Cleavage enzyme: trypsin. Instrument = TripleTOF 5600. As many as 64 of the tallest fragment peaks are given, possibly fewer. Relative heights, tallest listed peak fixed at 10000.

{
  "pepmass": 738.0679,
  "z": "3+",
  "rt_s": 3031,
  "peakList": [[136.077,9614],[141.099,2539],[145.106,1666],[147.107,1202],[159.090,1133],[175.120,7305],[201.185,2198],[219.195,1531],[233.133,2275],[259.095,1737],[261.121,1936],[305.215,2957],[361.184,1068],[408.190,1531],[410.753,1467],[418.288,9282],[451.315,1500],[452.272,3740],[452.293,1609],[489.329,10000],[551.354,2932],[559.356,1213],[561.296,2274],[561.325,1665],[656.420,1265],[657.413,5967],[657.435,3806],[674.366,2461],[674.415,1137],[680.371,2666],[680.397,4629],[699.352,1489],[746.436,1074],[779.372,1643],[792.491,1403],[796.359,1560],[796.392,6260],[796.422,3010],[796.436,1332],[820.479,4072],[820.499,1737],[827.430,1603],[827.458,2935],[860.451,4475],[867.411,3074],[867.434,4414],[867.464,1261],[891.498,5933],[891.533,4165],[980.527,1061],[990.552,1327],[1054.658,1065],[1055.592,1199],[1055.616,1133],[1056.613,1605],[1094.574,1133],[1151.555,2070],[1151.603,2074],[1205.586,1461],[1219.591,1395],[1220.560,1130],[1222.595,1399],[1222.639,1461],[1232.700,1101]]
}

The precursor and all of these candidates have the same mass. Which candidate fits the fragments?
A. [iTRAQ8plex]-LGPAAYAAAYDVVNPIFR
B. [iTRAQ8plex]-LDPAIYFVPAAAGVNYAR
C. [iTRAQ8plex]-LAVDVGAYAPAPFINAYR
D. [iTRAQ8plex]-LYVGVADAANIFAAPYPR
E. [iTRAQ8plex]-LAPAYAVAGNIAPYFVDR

The answer is E. A count of matched b and y ions gives 1 for A, 1 for B, 2 for C, 2 for D and 13 for E.

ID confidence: 0.99
Peak labels: 136.077 imm(Y) | 175.120 y1 | 305.215 whole tag | 489.329 b2 | 657.413 b4 | 699.352 y5 | 779.372 y6-17 | 792.491 a5 | 796.392 y6 | 820.479 b5 | 867.434 y7 | 891.533 b6 | 980.527 y8 | 1094.574 y9 | 1151.603 y10 | 1205.586 y11-17 | 1222.639 y11 | 1232.700 b10